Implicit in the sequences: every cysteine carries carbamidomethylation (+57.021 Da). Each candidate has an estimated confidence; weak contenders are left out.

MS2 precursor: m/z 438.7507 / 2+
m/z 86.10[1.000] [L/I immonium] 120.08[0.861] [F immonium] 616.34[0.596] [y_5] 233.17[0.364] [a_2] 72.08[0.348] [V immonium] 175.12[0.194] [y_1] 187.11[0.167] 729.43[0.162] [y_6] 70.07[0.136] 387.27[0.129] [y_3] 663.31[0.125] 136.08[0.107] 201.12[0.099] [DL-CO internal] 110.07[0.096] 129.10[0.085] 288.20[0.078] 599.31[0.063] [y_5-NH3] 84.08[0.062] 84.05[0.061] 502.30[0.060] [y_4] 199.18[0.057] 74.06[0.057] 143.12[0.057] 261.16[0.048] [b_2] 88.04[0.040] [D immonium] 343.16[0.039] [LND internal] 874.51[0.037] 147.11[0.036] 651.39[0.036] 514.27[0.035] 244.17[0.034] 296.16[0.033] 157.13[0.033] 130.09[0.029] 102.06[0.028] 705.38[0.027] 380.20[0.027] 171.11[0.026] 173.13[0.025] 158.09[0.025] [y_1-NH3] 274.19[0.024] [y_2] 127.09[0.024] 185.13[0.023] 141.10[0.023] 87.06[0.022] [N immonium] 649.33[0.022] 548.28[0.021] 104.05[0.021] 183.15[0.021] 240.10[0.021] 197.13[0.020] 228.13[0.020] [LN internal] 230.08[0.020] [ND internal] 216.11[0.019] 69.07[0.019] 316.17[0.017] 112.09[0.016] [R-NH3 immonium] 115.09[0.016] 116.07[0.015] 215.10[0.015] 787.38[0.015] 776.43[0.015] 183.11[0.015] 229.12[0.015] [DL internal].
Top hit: FLNDLVR, confident
Elemental formula: C40H65N11O11
Explained intensity: 69%
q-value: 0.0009
Residues whose order the peaks leave open: none

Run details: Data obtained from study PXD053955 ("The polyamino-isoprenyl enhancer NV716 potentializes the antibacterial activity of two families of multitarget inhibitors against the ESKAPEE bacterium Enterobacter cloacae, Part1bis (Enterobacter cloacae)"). Source organism: Enterobacter cloacae. Recorded for this sample: strain: ATCC 23355; material: cell lysate; extract: streptavidin enrichment of click-labelled proteins. The proteins underwent trypsin digestion. Measurements were performed with Q Exactive Plus as the instrument. These are deconvoluted peaks, so an ion of higher charge, the precursor included, can appear at its 1+ m/z.